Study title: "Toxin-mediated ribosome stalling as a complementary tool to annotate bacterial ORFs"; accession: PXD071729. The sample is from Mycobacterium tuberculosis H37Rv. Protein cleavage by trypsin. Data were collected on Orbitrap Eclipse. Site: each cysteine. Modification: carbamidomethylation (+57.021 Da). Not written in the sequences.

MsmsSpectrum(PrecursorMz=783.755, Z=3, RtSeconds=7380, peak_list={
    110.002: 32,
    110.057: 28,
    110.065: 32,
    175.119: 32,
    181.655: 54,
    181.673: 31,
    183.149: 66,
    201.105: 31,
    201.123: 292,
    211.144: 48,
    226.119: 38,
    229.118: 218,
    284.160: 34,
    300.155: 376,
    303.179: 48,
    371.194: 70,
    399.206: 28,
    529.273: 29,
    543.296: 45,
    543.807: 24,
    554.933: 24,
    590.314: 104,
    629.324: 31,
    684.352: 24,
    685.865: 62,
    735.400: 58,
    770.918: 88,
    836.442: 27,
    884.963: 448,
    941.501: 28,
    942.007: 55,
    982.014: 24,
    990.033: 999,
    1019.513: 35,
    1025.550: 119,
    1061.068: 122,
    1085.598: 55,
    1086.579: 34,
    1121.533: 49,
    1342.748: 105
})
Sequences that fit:
- DLAAPLPMAVIGDMLGVRPEQR (0.99)
Modifications: none | Monoisotopic mass: 2348.2345 Da | Source protein: Steroid C26-monooxygenase (cyp142, P9WPL5) | Protein's organism: Mycobacterium tuberculosis | Neutral mass: 2348.243 Da | Residues the ladder does not order: D1-L2, G12-D13, M14-R18, P19-E20
Identified fragments: 175.119 y1, 183.149 int(PL-28), 201.123 a2, 211.144 int(PL), 229.118 b2, 300.155 b3, 303.179 y2, 371.194 b4, 399.206 int(PMAV), 529.273 y4, 543.296 y9^2, 629.324 y11^2, 685.865 y12^2, 735.400 y13^2, 770.918 y14^2, 836.442 y15^2, 884.963 y16^2, 941.501 y17^2, 942.007 y17^2+i, 990.033 y18^2, 1025.550 y19^2, 1061.068 y20^2, 1085.598 y9